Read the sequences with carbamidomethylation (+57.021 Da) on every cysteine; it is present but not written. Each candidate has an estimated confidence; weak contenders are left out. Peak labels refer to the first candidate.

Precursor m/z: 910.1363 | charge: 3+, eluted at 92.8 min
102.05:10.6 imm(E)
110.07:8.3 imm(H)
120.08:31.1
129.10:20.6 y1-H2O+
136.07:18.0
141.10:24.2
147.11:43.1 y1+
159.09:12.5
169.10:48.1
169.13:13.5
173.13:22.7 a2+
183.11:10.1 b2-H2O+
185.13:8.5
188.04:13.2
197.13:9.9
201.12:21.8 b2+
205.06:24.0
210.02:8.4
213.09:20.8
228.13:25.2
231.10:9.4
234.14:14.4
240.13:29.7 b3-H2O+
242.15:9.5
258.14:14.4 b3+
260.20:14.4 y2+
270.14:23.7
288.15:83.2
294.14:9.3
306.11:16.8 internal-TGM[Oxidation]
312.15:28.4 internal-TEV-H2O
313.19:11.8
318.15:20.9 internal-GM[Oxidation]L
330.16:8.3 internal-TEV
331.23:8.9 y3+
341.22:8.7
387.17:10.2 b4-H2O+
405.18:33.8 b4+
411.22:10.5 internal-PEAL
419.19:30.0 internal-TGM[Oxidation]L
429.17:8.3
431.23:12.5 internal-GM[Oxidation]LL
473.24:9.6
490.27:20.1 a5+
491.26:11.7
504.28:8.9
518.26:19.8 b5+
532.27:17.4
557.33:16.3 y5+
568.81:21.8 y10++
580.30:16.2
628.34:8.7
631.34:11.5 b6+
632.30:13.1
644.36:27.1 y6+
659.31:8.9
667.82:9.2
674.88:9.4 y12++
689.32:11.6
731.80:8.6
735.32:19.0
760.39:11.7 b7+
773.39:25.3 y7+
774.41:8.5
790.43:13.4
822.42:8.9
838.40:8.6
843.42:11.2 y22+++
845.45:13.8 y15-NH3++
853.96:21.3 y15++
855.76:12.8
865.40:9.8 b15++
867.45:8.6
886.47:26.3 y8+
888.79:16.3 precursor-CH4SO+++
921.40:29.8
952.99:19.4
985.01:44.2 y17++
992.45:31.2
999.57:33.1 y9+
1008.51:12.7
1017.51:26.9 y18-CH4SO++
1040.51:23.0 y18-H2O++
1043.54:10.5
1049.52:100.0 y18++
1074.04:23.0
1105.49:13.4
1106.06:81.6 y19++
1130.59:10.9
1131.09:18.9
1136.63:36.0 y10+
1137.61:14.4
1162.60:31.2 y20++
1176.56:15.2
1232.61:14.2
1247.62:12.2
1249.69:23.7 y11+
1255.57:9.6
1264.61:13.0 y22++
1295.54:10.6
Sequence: VTGM[Oxidation]LLEM[Oxidation]DQTEVLHLIESPEALK 0.90
Matched intensity: 54%
Bonds covered: 18 of 23
Neutral mass: 2727.387 Da
Order not shown by the fragments: V1-T2, M8-D9, Q10-E12, P20-E21

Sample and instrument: Sample species: Marchantia polymorpha. Sample details: run type: fraction series; material: thallus with rhizoids; pooled conditions: Tak-1, Tak-2, Mpfer-1, Mpmri-1; extract: strong cation exchange fractionation; fraction: SCX fraction 6. The digesting enzyme was trypsin. Acquired on Q Exactive Plus with HCD.